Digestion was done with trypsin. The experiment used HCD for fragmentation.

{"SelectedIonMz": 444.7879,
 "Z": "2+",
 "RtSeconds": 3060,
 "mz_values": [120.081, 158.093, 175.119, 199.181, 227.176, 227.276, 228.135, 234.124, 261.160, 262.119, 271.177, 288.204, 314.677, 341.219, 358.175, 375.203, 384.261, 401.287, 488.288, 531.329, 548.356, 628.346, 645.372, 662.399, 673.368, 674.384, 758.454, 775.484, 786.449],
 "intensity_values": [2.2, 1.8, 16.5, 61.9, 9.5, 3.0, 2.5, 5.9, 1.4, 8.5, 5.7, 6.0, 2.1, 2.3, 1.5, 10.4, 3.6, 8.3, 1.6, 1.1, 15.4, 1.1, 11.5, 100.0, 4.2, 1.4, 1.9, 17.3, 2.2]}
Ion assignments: 175.119 [y1]; 288.204 [y2]; 401.287 [y3]; 548.356 [y4]; 662.399 [y5]; 775.484 [y6]; 227.176 [b2]; 341.219 [b3]; 488.288 [b4]; 158.093 [y1-NH3]; 271.177 [y2-NH3]; 384.261 [y3-NH3]; 531.329 [y4-NH3]; 645.372 [y5-NH3]; 758.454 [y6-NH3]; 199.181 [a2]; 228.135 [IN internal]; 234.124 [NF-CO internal]; 261.160 [FL internal]; 262.119 [NF internal]; 375.203 [INF internal]; 120.081 [F immonium]
Peptide: LINFLLR (99%)
Modifications: none | Calculated monoisotopic mass: 887.5593 Da | Mass error: +2.2 ppm | Matched intensity: 95% | Backbone bonds with an ion: 6 of 6 | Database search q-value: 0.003 | Observed mass: 887.561 Da